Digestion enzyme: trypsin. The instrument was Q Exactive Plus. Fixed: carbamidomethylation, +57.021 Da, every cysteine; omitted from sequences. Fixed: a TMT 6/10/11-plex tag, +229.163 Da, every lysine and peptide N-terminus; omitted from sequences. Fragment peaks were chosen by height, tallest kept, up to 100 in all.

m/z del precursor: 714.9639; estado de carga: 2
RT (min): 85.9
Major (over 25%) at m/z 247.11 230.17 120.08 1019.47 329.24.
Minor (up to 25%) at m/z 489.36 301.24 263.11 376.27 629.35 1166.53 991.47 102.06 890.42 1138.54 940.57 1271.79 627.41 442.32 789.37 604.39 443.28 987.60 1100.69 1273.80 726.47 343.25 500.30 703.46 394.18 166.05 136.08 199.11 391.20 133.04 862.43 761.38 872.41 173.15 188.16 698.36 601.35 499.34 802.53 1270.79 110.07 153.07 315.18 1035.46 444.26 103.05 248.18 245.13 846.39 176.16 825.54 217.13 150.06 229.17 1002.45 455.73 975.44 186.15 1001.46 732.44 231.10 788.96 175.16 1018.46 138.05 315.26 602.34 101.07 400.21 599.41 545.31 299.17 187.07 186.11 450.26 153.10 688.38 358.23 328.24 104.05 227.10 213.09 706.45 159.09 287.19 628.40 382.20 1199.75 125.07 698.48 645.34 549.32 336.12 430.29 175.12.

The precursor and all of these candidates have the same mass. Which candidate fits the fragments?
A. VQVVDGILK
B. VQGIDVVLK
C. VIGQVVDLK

VIGQVVDLK, option C.

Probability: 99%
Ions assigned: 230.17 cleaved tag, 329.24 b1, 489.36 y2, 301.24 a1, 376.27 y1, 940.57 b7, 627.41 b4, 442.32 b2, 604.39 y3, 987.60 y7, 1100.69 y8, 726.47 b5, 703.46 y4, 499.34 b3, 802.53 y5, 825.54 b6, 101.07 immonium Q, 599.41 a4, 299.17 internal-IGQ, 706.45 parent-NH3^2+, 698.48 a5